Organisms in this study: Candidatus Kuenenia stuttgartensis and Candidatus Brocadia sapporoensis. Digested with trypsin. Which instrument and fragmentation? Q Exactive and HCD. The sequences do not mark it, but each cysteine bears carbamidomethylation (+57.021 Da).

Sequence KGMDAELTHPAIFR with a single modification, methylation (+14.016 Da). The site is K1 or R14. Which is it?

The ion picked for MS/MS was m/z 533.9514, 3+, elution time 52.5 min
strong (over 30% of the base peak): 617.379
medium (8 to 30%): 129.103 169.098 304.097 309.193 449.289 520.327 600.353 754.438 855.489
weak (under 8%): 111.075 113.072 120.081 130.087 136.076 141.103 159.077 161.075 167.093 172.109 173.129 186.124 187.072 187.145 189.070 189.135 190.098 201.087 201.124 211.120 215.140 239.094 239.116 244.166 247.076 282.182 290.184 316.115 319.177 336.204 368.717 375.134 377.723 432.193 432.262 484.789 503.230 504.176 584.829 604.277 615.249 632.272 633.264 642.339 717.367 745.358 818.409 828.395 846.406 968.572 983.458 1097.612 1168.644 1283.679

On the basis of y5++ at 309.193, y4 at 520.327 and y5 at 617.379, the site that fits is R14, not K1. The site of modification is R14; the peptide is KGMDAELTHPAIFR[Methyl].

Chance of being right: 0.90
Fragment ions:
- y1, 189.135
- y2, 336.204
- y3, 449.289
- y4, 520.327
- y5, 617.379
- y5++, 309.193
- y6, 754.438
- y6++, 377.723
- y7, 855.489
- y8, 968.572
- y8++, 484.789
- y9, 1097.612
- y10, 1168.644
- y10++, 584.829
- y11, 1283.679
- y11++, 642.339
- b2, 186.124
- b4, 432.193
- b5, 503.230
- b6, 632.272
- b7, 745.358
- b8, 846.406
- b9, 983.458
- y1-NH3, 172.109
- y2-NH3, 319.177
- y3-NH3, 432.262
- y5-NH3, 600.353
- b2-NH3, 169.098
- b6-NH3, 615.249
- b8-H2O, 828.395
- a6, 604.277
- a7, 717.367
- a8, 818.409
- int DA-CO, 159.077
- int GM-CO, 161.075
- int DA, 187.072
- int LT-CO, 187.145
- int GM, 189.070
- int AE, 201.087
- int TH-CO, 211.120
- int LT, 215.140
- int TH, 239.116
- int MD, 247.076
- int PAI, 282.182
- int GMD, 304.097
- int DAE, 316.115
- int GMDA, 375.134
- imm. F, 120.081